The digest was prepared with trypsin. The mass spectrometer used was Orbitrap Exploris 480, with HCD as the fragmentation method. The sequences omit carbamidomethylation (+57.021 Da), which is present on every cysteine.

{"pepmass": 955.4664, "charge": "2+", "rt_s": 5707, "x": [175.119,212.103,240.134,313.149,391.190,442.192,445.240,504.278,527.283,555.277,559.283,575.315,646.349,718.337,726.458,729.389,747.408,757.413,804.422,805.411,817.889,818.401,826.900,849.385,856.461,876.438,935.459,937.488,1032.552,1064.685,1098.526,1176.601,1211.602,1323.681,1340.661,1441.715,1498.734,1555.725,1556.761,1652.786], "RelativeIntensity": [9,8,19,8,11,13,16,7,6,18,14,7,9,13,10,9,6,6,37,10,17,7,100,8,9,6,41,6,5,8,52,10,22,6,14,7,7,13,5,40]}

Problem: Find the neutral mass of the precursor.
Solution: 1908.918 Da, obtained as 2 × (m/z − 1.00728).

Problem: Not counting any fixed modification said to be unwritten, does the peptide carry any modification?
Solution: No modification to report.

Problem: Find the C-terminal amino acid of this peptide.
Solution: That is arginine (R).

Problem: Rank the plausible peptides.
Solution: GTVPGGTELYMGTAALSER (95%)

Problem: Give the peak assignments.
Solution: 175.12 (y1); 212.10 (int PGG); 240.13 (b3-H2O); 313.15 (int PGGT); 391.19 (y3); 442.19 (int PGGTE); 504.28 (y4); 555.28 (int PGGTEL); 575.32 (y5); 646.35 (y6); 729.39 (y7-H2O); 747.41 (y7); 804.42 (y8); 817.89 (y16-H2O^2); 818.40 (y16-NH3^2); 826.90 (y16^2); 876.44 (y17^2); 935.46 (y9); 1098.53 (y10); 1211.60 (y11); 1340.66 (y12); 1441.72 (y13); 1498.73 (y14); 1555.73 (y15); 1652.79 (y16)

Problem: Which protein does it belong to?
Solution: Acetolactate synthase (budB, Q1M4I8, Rhizobium johnstonii), residues 237 to 255; the same sequence is also encoded elsewhere (other genes: 12).

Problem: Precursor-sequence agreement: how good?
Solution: The calculated m/z is 955.4698, so the error is -3.6 ppm.